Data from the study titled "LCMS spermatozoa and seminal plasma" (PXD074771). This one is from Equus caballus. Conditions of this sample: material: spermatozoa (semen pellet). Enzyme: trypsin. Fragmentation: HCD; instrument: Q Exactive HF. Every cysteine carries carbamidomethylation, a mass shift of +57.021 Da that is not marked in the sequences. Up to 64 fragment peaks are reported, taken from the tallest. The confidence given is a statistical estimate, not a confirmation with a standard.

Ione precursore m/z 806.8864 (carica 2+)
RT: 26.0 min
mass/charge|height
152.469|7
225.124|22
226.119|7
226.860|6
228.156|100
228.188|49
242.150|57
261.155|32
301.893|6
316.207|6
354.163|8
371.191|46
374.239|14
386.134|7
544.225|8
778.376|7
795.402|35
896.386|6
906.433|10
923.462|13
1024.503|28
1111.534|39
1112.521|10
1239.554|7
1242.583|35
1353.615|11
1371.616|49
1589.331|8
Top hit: LQEMSTQGSNYINK
Estimated probability: 99%
Lower-ranked matches: none close
Theoretical neutral mass: 1611.7563 Da | Precursor mass error: +1.2 ppm | Intensity explained: 64% | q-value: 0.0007 | Measured neutral mass: 1611.758 Da | Specificity: one end was not made by the enzyme | Residues the ladder does not order: L1-Q2, G8-Y11, N13-K14
Marked peaks: b2-NH3 at 225.124, b2 at 242.150, y2 at 261.155, b3-NH3 at 354.163, b3 at 371.191, y3 at 374.239, y7-NH3 at 778.376, y7 at 795.402, y8-NH3 at 906.433, y8 at 923.462, y9 at 1024.503, y10 at 1111.534, y11 at 1242.583, y12-H2O at 1353.615, y12 at 1371.616